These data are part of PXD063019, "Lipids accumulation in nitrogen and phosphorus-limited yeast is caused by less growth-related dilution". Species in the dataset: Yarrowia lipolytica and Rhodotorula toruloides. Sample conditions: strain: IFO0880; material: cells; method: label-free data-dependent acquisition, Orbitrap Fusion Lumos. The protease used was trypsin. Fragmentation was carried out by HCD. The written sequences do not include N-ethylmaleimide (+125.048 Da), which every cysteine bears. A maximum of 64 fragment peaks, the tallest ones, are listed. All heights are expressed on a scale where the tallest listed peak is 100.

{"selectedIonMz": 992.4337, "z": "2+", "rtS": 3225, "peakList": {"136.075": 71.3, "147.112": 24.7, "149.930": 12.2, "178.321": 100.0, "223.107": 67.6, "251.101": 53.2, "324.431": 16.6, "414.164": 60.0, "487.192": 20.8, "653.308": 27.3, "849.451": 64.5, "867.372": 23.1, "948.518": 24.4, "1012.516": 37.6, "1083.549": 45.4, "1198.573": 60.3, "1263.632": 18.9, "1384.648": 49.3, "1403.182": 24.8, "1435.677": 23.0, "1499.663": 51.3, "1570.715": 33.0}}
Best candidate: SYYADGEDAYSM[+15.9949]QLNLK (confidence 0.99)
Chemical formula: C86H126N20O32S
Intensity explained: 73%
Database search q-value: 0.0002
Measured neutral mass: 1982.853 Da
Interpreted peaks: 147.11 (y1), 849.45 (y7), 1012.52 (y8), 1083.55 (y9), 1198.57 (y10), 1384.65 (y12), 1499.66 (y13), 1570.72 (y14), 867.37 (y15(2+)), 251.10 (b2), 414.16 (b3), 948.52 (y8-64), 223.11 (a2), 136.08 (Imm-Y)